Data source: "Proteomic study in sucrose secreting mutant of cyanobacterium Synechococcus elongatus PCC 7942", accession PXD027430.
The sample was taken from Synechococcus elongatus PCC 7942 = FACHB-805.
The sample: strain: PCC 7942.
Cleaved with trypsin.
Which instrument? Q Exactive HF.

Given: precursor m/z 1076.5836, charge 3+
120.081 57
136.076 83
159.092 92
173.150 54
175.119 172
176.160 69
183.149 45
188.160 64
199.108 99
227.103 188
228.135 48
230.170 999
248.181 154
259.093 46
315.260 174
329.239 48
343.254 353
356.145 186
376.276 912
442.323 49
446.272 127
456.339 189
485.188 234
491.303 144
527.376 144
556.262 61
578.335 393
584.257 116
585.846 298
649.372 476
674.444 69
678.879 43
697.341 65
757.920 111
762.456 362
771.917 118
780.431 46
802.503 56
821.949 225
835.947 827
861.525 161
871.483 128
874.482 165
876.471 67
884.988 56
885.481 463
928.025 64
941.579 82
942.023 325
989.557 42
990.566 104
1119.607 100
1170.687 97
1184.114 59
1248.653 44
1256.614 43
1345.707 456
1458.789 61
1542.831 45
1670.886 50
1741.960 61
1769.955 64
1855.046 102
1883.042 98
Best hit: [TMT6plex]-LIAFQRPDEGWQVLPEEEVLASDK[TMT6plex] (confidence 99%)
Modifications: a TMT 6/10/11-plex tag on the N-terminus and a TMT 6/10/11-plex tag on K24 | Molecular formula: C141[13C]8H233N33[15N]2O44 | Precursor error: +0.3 ppm | Intensity explained: 83% | Cleavages seen: 20 of 23 | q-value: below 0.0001 | Precursor neutral mass: 3226.729 Da | Order not shown by the fragments: R6-D8, E9-G10
Matched peaks:
120.081 57 Imm-F
136.076 83 n/a
159.092 92 Imm-W
173.150 54 n/a
175.119 172 n/a
176.160 69 n/a
183.149 45 n/a
188.160 64 n/a
199.108 99 internal PE-CO
227.103 188 internal PE
228.135 48 internal QV
230.170 999 whole tag
248.181 154 n/a
259.093 46 internal EE
315.260 174 a1+
329.239 48 n/a
343.254 353 b1+
356.145 186 internal PEE
376.276 912 y1+
442.323 49 n/a
446.272 127 n/a
456.339 189 b2+
485.188 234 internal PEEE
491.303 144 y2+
527.376 144 b3+
556.262 61 n/a
578.335 393 y3+
584.257 116 internal PEEEV
585.846 298 b8++
649.372 476 y4+
674.444 69 b4+
678.879 43 b10++
697.341 65 internal PEEEVL
757.920 111 n/a
762.456 362 y5+
771.917 118 b11++
780.431 46 n/a
802.503 56 b5+
821.949 225 n/a
835.947 827 b12++
861.525 161 y6+
871.483 128 n/a
874.482 165 n/a
876.471 67 b13-H2O++
884.988 56 n/a
885.481 463 b13++
928.025 64 n/a
941.579 82 b6-NH3+
942.023 325 b14++
989.557 42 n/a
990.566 104 y7+
1119.607 100 y8+
1170.687 97 b8+
1184.114 59 b18++
1248.653 44 y9+
1256.614 43 n/a
1345.707 456 y10+
1458.789 61 y11+
1542.831 45 b11+
1670.886 50 b12+
1741.960 61 a13+
1769.955 64 b13+
1855.046 102 a14+
1883.042 98 b14+